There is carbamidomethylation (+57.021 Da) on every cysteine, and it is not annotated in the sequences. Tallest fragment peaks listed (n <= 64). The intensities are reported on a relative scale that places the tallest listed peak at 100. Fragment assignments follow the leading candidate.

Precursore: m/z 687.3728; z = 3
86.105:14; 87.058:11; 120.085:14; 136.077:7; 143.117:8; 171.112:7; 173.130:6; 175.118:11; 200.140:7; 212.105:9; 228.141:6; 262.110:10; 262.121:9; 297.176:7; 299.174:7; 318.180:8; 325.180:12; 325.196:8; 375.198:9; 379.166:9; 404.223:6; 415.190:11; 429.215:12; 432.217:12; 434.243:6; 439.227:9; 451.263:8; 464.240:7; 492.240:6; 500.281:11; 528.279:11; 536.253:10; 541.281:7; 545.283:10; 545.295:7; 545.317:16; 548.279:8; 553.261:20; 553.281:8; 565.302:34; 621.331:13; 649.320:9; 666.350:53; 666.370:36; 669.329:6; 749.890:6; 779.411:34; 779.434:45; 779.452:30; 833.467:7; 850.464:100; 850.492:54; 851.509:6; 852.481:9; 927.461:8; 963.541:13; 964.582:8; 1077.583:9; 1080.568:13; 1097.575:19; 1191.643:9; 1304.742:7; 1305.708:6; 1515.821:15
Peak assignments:
175.118  y1 +R
451.263  y3 +YI
565.302  y4 +N
666.350  y5 +T
779.434  y6 +I
850.492  y7 +A
1191.643  y10 +NNL
1304.742  y11 +L
1515.821  y13 +PN
171.112  b2 +AV
318.180  b3 +F
432.217  b4 +N
545.317  b5 +L
1097.575  b10
434.243  y3-NH3
548.279  y4-NH3
649.320  y5-NH3
833.467  y7-NH3
749.890  y13-NH3 2+
415.190  b4-NH3
528.279  b5-NH3
1080.568  b10-NH3
143.117  a2
375.198  internal-FNL
439.227  internal-NLPN
492.240  internal-ITNY
136.077  immonium Y
Proposed peptide: AVFNLPNLNNLAITNYIR
Conf.: about even
Other contenders: AVFNLPNLNNLAITNYLR - about even
I/L variants: identical fragment masses.
Measured neutral mass: 2059.097 Da

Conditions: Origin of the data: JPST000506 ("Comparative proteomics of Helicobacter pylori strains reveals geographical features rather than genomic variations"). Experimental condition: organism: Helicobacter pylori. Digestion: trypsin.